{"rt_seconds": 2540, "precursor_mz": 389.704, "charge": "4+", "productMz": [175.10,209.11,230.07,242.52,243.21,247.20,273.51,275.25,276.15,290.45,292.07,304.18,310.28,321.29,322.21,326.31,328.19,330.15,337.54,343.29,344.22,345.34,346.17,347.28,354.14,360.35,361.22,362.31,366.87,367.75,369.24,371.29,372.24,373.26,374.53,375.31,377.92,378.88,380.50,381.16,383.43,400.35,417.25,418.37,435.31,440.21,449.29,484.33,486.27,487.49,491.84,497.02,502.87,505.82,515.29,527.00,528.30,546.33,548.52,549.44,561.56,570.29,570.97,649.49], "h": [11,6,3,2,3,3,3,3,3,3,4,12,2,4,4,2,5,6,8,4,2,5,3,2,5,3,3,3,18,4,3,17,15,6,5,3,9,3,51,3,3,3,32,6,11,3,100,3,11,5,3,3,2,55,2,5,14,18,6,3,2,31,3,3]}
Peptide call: THNMKDGIIELER (confident)
Calculated mass: 1554.7824 Da
Matched intensity: 56%
Bond coverage: 6 of 12
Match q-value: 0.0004
Residues the ladder does not order: T1-M4, K5-I8
Matched peaks: [(449.29, "b8++"), (505.82, "b9++"), (380.50, "b10+++"), (417.25, "y3+"), (570.29, "b10++"), (546.33, "y4+"), (304.18, "y2+"), (175.10, "y1+"), (377.92, "y6-H2O++"), (418.37, "y3+ M+1"), (484.33, "b4+")]

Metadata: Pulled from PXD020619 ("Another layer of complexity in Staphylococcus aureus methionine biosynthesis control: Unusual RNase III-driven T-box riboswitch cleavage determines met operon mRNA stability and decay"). Species sampled: Staphylococcus aureus subsp. aureus str. Newman. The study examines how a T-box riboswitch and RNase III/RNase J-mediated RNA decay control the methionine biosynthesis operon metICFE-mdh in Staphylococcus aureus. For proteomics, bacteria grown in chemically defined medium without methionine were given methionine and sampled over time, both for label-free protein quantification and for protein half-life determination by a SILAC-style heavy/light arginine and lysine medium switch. Sample conditions: strain: Newman; material: cells; medium: chemically defined medium without methionine; treatment: methionine addition after methionine deprivation; dose: 10 mM methionine; time: 60 min after methionine addition; method: Orbitrap Elite, label-free. Proteolysis: trypsin. These are CID spectra. Fragment tolerance: 0.5 m/z.